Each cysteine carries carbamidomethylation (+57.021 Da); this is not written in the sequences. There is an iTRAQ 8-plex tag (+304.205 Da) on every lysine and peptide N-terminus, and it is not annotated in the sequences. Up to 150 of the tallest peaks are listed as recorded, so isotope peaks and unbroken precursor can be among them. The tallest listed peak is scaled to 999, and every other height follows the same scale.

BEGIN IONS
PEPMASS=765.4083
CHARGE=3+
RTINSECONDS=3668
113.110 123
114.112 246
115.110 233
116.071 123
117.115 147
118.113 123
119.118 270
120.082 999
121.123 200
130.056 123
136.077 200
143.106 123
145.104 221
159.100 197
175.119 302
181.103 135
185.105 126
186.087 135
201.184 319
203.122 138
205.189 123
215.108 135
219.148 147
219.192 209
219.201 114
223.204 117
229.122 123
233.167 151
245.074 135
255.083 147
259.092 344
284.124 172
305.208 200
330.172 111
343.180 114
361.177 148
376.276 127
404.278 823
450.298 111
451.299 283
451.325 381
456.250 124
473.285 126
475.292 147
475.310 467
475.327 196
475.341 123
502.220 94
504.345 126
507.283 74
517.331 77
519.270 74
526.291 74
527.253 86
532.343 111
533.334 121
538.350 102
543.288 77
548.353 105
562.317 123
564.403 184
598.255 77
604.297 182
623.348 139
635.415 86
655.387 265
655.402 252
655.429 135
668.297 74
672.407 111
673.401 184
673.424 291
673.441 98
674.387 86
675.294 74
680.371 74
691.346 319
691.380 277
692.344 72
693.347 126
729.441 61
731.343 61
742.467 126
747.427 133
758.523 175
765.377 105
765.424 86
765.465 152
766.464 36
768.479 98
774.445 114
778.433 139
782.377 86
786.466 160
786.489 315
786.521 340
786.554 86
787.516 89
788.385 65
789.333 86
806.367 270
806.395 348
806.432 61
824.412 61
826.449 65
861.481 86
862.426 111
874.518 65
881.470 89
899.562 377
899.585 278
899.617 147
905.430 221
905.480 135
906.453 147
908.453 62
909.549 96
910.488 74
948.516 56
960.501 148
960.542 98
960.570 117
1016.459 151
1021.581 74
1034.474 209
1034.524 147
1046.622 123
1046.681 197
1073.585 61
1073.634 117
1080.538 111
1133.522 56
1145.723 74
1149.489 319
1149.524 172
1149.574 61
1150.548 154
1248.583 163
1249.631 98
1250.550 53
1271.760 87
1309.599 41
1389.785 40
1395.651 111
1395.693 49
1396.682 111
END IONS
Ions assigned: 113.110 reporter ion, 114.112 reporter ion, 115.110 reporter ion, 117.115 reporter ion, 118.113 reporter ion, 119.118 reporter ion, 175.119 y_1, 404.278 b_1, 456.250 y_4-NH3, 473.285 y_4, 475.292 int TIIF, 475.310 b_2, 655.402 b_4-H2O, 673.424 b_4, 691.346 y_6, 692.344 y_6 isotope, 768.479 b_5-H2O, 786.489 b_5, 806.395 y_7, 899.585 b_6, 905.430 y_8, 1016.459 y_9-H2O, 1034.474 y_9, 1145.723 b_8, 1149.524 y_10, 1248.583 y_11, 1389.785 b_10, 1395.651 y_12
Suggested sequence: VAPTIIFVDEVDSMLGQR, 99%
Modified residues: only the fixed ones | Precursor mass error: -11.5 ppm | Explained intensity: 28%

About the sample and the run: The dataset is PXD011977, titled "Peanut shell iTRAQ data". The sample is from Arachis hypogaea. Conditions of this sample: run type: fraction series; material: shell; extract: high-pH reversed-phase peptide fraction; itraq channels: mixed treatment conditions. The protein sample was treated with trypsin for digestion. The data come from TripleTOF 5600.